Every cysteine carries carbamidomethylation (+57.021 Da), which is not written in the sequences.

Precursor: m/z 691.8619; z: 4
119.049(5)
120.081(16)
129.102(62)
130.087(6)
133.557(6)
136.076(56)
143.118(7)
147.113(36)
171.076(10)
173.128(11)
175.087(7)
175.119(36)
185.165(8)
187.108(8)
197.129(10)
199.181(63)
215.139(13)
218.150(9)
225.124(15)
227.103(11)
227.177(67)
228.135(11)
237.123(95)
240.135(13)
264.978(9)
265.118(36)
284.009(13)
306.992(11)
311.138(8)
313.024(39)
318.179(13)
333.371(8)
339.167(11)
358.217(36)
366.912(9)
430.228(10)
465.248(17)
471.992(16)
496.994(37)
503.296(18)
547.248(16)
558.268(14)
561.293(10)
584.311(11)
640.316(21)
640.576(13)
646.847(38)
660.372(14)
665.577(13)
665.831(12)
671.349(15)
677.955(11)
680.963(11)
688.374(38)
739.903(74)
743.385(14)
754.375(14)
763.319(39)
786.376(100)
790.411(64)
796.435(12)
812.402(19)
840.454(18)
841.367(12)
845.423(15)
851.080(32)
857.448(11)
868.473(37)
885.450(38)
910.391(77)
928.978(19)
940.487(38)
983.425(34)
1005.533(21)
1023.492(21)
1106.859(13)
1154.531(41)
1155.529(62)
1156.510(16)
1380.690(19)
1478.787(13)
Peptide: KQWDLDVGSGSLVSSSLSKPEVFGNK [99%]
Formula: C122H194N32O41 | Share of listed intensity explained: 36% | Source protein: Eukaryotic translation initiation factor 2-alpha kinase 3 (EIF2AK3, Q9NZJ5) | Organism: Homo sapiens | Precursor neutral mass: 2763.418 Da | Order not shown by the fragments: K1-D4, G8-S9, G10-S11, V13-S14, S15-L17, S18-K19, P20-V22, G24-N25
What each peak is: 120.081 b2-H2O++ | 129.102 y1-H2O | 130.087 y1-NH3 | 147.113 y1 | 240.135 b2-NH3 | 318.179 y3 | 465.248 y4 | 558.268 b4 | 646.847 y12++ | 671.349 b5 | 739.903 y14++ | 786.376 b6 | 790.411 y7 | 796.435 y15++ | 857.448 a7 | 868.473 y17++ | 885.450 b7 | 940.487 y19++ | 1005.533 y9 | 1155.529 b11-H2O | 1156.510 b11-NH3 | 1478.787 y14

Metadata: In terms of species, the sample is from Homo sapiens. The protein sample was treated with trypsin for digestion. Fragmentation was carried out by HCD.